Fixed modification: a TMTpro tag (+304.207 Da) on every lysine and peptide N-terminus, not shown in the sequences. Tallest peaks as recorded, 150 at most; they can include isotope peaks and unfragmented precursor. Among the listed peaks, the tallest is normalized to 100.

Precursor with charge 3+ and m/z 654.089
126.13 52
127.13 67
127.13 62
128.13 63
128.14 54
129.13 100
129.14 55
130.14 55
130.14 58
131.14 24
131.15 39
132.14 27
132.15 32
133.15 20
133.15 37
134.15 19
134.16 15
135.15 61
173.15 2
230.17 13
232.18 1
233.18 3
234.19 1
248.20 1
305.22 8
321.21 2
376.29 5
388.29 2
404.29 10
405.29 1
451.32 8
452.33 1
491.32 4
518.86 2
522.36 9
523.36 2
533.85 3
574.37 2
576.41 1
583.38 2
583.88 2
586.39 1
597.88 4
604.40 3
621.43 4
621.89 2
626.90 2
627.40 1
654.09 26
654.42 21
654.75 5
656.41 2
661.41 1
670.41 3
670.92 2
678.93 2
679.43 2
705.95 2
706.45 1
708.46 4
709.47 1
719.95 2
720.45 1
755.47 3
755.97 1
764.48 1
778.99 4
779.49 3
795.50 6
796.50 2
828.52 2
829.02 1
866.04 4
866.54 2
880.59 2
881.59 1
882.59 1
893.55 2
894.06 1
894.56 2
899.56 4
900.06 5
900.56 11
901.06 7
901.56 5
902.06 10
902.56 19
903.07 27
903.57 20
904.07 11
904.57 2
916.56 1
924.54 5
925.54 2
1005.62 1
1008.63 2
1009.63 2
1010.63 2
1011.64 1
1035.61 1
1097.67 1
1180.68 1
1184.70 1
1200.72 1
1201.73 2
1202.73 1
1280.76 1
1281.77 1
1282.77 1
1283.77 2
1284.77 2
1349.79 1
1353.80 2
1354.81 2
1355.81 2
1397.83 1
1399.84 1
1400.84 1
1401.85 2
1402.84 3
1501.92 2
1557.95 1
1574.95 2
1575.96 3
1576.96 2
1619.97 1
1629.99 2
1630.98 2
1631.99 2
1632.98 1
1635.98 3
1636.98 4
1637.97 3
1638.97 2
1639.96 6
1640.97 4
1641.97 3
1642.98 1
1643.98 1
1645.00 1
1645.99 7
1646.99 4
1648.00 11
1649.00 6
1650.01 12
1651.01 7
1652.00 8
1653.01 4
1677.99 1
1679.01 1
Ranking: {"VSIKESSVAK": "99%"}
Mods: only the fixed ones; Molecular formula: C69[13C]21H157N15[15N]6O25; Backbone bonds with an ion: 9 of 9; Measured neutral mass: 1959.245 Da
Interpreted peaks: tag reporter = 126.13, tag reporter = 127.13, tag reporter = 127.13, tag reporter = 128.13, tag reporter = 128.14, tag reporter = 129.13, tag reporter = 129.14, tag reporter = 130.14, tag reporter = 130.14, tag reporter = 131.14, tag reporter = 131.15, tag reporter = 132.14, tag reporter = 132.15, tag reporter = 133.15, tag reporter = 133.15, tag reporter = 134.15, tag reporter = 134.16, tag reporter = 135.15, whole tag = 305.22, a(1) = 376.29, b(1) = 404.29, b(1) iso1 = 405.29, y(1) = 451.32, y(1) iso1 = 452.33, b(2) = 491.32, b(4) 2+ = 518.86, y(2) = 522.36, y(2) iso1 = 523.36, b(5)-H2O 2+ = 574.37, a(3) = 576.41, b(5) 2+ = 583.38, b(5) 2+ iso1 = 583.88, b(3)-H2O = 586.39, b(3) = 604.40, y(3) = 621.43, b(6) 2+ = 626.90, b(6) 2+ iso1 = 627.40, precursor 3+ = 654.09, precursor 3+ iso1 = 654.42, precursor 3+ iso2 = 654.75, b(7)-H2O 2+ = 661.41, b(7) 2+ = 670.41, b(7) 2+ iso1 = 670.92, y(7) 2+ = 678.93, y(7) 2+ iso1 = 679.43, y(4) = 708.46, y(4) iso1 = 709.47, b(8) 2+ = 719.95, b(8) 2+ iso1 = 720.45, b(9) 2+ = 755.47, b(9) 2+ iso1 = 755.97, y(9) 2+ = 778.99, y(9) 2+ iso1 = 779.49, y(5) = 795.50, y(5) iso1 = 796.50, y(6) = 924.54, y(6) iso1 = 925.54

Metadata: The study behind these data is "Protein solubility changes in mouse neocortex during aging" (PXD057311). The biological material was derived from Mus musculus. Sample conditions: run type: fraction series; material: neocortex; fraction: basic pH fraction 20. Enzyme used for proteolysis: trypsin. For these measurements the instrument was Orbitrap Exploris 480 and fragmentation was done by HCD.